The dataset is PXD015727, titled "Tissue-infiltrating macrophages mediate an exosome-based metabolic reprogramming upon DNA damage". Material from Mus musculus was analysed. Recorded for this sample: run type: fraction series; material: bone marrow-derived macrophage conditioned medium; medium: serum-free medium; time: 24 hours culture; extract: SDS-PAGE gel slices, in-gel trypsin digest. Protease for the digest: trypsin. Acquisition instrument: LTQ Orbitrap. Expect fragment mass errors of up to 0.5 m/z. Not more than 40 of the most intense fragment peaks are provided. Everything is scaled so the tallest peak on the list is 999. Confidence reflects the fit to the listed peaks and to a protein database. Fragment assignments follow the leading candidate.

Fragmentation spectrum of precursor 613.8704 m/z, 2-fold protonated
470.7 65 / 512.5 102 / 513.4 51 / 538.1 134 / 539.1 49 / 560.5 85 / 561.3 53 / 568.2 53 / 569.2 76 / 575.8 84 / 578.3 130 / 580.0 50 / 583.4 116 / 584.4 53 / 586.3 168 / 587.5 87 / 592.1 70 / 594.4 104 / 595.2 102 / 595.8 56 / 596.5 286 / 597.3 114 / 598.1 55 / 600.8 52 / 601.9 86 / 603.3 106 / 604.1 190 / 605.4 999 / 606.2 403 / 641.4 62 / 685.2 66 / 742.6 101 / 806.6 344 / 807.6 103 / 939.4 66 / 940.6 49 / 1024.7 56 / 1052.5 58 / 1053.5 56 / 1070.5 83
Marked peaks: 586.3 is y5, 1070.5 is y9, 641.4 is b5, 569.2 is y5-NH3, 587.5 is y5 M+1
Assignment: RINKELANIR, probability 0.98
Modified residues: none; Elemental formula: C52H95N19O15; Cleavages seen: 2 of 9